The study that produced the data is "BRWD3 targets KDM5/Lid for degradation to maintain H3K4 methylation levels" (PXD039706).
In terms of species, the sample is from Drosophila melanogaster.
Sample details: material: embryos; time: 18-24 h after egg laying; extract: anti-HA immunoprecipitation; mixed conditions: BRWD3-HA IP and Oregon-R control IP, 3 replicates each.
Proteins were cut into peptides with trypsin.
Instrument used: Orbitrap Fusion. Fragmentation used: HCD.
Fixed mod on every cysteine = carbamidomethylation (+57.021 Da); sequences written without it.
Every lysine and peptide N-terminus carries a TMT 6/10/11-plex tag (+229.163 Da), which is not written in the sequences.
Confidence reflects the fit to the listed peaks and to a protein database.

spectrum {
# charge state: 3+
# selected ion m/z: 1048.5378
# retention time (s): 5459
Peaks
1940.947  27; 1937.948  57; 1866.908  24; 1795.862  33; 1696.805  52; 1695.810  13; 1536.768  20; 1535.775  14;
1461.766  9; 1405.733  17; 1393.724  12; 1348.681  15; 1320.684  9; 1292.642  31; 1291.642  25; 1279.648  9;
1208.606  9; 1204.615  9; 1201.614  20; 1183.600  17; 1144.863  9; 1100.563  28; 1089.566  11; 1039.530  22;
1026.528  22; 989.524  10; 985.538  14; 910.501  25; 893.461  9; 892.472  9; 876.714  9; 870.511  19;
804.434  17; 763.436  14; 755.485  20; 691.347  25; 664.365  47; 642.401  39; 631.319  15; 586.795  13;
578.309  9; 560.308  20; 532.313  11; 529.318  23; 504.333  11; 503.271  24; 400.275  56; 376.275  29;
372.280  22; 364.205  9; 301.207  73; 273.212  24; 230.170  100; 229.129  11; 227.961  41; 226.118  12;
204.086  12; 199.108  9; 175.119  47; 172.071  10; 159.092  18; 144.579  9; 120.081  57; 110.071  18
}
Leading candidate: AVEILDDDTFLGSETNGNLFVCQK
Estimated confidence: 99%
Lower-ranked matches: -
Modifications: only the fixed ones
Matched intensity: 47%
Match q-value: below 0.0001
Observed mass: 3142.592 Da
Interpreted peaks:
376.275: y1
504.333: y2
664.365: y3
763.436: y4
910.501: y5
301.207: b1
400.275: b2
529.318: b3
642.401: b4
755.485: b5
870.511: b6
985.538: b7
1100.563: b8
1201.614: b9
1348.681: b10
1461.766: b11
1183.600: b9-H2O
273.212: a1
372.280: a2
1320.684: a10
172.071: internal NG
120.081: imm(F)
230.170: intact tag